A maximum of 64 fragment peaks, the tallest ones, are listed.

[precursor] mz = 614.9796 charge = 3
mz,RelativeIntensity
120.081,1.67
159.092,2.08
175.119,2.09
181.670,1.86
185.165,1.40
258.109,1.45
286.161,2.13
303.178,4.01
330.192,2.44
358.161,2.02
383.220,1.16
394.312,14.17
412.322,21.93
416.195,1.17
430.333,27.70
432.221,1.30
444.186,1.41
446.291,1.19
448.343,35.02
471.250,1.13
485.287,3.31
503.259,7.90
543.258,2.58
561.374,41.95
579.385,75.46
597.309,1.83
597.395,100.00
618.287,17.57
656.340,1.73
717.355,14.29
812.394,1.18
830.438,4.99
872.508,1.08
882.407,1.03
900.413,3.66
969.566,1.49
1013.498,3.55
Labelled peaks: 175.12: y1, 303.18: y2, 432.22: y3, 503.26: y4, 618.29: y5, 717.36: y6, 830.44: y7, 258.11: b3, 444.19: b4, 543.26: b5, 656.34: b6, 900.41: b8, 1013.50: b9, 882.41: b8-H2O, 416.20: a4, 159.09: W immonium
Call: AGEWVLEDLLVDAEQR
P(correct): 0.99
Close rivals: nothing close
Chemical formula: C81H127N21O28 | Error: +0.6 ppm | Matched intensity: 17% | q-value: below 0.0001 | Species: Mycobacterium tuberculosis

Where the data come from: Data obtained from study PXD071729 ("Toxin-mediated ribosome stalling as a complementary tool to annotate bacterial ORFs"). Source species: Mycobacterium tuberculosis H37Rv. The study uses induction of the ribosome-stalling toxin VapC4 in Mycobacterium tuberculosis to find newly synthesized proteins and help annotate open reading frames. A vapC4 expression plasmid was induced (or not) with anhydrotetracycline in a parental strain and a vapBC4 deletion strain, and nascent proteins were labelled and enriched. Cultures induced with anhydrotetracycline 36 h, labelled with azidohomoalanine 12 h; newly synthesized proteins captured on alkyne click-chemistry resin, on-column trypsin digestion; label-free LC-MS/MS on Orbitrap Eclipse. Protein cleavage by trypsin. Recorded on Orbitrap Eclipse.